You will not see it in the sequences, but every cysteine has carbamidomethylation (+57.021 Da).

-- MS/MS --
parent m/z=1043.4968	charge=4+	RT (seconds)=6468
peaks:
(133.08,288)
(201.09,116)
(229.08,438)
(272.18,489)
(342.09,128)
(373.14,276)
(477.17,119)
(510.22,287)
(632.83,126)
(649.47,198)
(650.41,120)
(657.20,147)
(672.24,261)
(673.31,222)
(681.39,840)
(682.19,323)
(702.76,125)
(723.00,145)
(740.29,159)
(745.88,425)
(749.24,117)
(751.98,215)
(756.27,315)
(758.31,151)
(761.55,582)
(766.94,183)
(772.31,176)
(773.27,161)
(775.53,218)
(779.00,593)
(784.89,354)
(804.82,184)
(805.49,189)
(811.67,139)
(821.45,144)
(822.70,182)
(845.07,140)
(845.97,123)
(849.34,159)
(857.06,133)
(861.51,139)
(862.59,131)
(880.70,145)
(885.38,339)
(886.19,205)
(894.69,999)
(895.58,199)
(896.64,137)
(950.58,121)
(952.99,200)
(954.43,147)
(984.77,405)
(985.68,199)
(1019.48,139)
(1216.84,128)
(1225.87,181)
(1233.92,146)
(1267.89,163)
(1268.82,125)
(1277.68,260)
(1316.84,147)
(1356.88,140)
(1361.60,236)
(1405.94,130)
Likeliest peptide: EVLPASPRPDQSRPTGVPT[Phospho]PTSVLSCPSYEEVM[Oxidation]HTPR (confidence 0.50); else EVLPAS[Phospho]PRPDQSRPTGVPTPTSVLSCPSYEEVM[Oxidation]HTPR (confidence 0.20); else EVLPASPRPDQSRPTGVPTPT[Phospho]SVLSCPSYEEVM[Oxidation]HTPR (confidence 0.10); else EVLPASPRPDQSRPTGVPTPTS[Phospho]VLSCPSYEEVM[Oxidation]HTPR (confidence 0.10)
The fragments leave the site open.
Assigned peaks (first sequence): 201.09 -> a2, 229.08 -> b2, 272.18 -> y2, 342.09 -> b3, 373.14 -> y3, 510.22 -> y4 or b5, 632.83 -> y10^2+, 657.20 -> y5, 681.39 -> y11^2+, 702.76 -> y18^3+, 756.27 -> y6, 761.55 -> y12^2+, 804.82 -> y13^2+, 845.07 -> b16^2+, 861.51 -> y14^2+, 885.38 -> y7, 886.19 -> y7 isotope, 894.69 -> b17^2+, 954.43 -> y16^2+, 984.77 -> b19-H3PO4^2+, 1225.87 -> b23^2+, 1277.68 -> b12, 1316.84 -> b25-H2O^2+, 1356.88 -> b26-H3PO4^2+, 1361.60 -> y11, 1405.94 -> b26^2+

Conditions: enzyme=trypsin. Dissociation method: HCD. Low-resolution MS/MS; allow 0.5 m/z on fragment masses.